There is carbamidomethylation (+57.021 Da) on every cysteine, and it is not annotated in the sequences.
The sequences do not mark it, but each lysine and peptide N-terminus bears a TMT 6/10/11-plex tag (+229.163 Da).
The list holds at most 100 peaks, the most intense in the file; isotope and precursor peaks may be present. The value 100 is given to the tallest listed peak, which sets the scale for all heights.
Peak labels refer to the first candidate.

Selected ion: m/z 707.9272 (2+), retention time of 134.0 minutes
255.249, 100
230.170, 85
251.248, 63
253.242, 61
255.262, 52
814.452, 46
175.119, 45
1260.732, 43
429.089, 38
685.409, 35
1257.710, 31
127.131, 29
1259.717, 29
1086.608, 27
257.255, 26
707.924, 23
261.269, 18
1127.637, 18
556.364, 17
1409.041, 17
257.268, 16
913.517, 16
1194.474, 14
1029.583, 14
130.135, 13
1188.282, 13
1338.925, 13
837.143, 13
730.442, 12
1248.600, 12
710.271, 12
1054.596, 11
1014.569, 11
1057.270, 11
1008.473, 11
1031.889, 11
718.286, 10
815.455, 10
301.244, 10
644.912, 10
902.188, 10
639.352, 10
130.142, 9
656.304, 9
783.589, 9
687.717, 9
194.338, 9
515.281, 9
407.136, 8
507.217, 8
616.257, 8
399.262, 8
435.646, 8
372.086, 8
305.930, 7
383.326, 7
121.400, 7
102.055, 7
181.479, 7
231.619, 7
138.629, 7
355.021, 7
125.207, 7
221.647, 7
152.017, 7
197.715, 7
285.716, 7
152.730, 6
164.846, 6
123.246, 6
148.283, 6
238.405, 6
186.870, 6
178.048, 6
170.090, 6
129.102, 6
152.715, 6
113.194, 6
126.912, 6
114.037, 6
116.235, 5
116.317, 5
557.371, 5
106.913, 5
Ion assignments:
y1 +R 175.119
y6 730.442
y9 +GLE 1029.583
y10 +G 1086.608
b4 556.364
b5 +E 685.409
b6 +E 814.452
b7 +V 913.517
b8 +T 1014.569
b9 +L 1127.637
a1 301.244
p(2+) 707.924
immonium E 102.055
whole tag 230.170
reporter ion 127.131
reporter ion 130.135
reporter ion 130.142
b4 iso1 557.371
b6 iso1 815.455
Peptide: VGGLEEVTLLR
Posterior probability: 99%
Modifications: only the fixed ones
Molecular formula: C60[13C]4H112N15[15N]O19
Theoretical neutral mass: 1413.8394 Da
Mass error: +0.3 ppm
Matched intensity: 32%
Protein: Galectin (A0A3Q2FZV7)
Position in protein: 347-357
Species: Cyprinodon variegatus
Neutral mass: 1413.840 Da

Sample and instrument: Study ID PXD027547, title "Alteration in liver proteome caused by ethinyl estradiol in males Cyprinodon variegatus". The sample was obtained from Cyprinodon variegatus. Liver proteins extracted in urea/thiourea/CHAPS by sonication, acetone precipitated, trypsin digested, TMT10-plex labelled, pooled, high-pH reversed-phase fractionated into 8 fractions; nanoLC (EASY-nLC) ESI-MS/MS on LTQ Orbitrap Elite. Experimental condition: run type: fraction series; material: liver; sex: male; TMT mix: 5 ethinyl estradiol 100 ng/L pools and 5 solvent control (DMSO) pools; time: 7 days exposure. Digestion of the proteins employed trypsin. Mass spectrometer: LTQ Orbitrap Elite.